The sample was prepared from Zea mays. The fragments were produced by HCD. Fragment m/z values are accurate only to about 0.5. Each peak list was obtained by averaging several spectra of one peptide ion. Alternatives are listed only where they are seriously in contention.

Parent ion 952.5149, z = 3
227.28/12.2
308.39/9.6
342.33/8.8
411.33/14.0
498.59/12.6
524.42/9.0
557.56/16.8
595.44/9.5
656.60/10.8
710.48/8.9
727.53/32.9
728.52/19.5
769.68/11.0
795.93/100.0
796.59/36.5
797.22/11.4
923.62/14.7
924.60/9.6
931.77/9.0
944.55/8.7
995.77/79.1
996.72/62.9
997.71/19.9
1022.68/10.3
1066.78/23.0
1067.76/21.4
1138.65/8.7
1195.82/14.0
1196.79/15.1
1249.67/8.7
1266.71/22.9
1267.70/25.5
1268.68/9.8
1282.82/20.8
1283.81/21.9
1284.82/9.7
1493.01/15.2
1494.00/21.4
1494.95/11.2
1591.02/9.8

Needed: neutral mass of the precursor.
Evaluating 3 × (m/z − 1.00728) gives 2854.523 Da.

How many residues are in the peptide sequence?
A total of 27 residues.

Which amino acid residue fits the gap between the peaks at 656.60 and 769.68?
Delta = 113.08; match: leucine or isoleucine (L/I) (residue mass 113.08).

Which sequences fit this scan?
ITGHNGFPVVDEPPLSEAPELVGLVLR
Assignment confidence: 0.99
Could also be: nothing close

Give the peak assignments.
y(5) 557.56 | y(6) 656.60 | y(7) 769.68 | y(9) 995.77 | y(9)++ 498.59 | y(10) 1066.78 | y(11) 1195.82 | y(12) 1282.82 | y(14) 1493.01 | y(15)++ 795.93 | y(21)++ 1138.65 | b(7) 727.53 | b(9) 923.62 | b(10) 1022.68 | b(12) 1266.71 | y(24)-H2O++ 1283.81 | b(7)-NH3 710.48 | b(12)-NH3 1249.67 | a(8) 796.59 | b(7) isotope 728.52 | b(9) isotope 924.60 | y(9) isotope 996.72

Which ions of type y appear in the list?
y5, y6, y7, y9, y10, y11, y12, y14, y15 and y21.

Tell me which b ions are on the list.
b7, b9, b10 and b12.

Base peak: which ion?
The annotation at m/z 795.93 is y(15)++, which stands for the last 15 residues (PPLSEAPELVGLVLR), charge 2+.

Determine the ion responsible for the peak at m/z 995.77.
You are looking at y(9) at m/z 995.77, which corresponds to the last 9 residues (PELVGLVLR), charge 1+.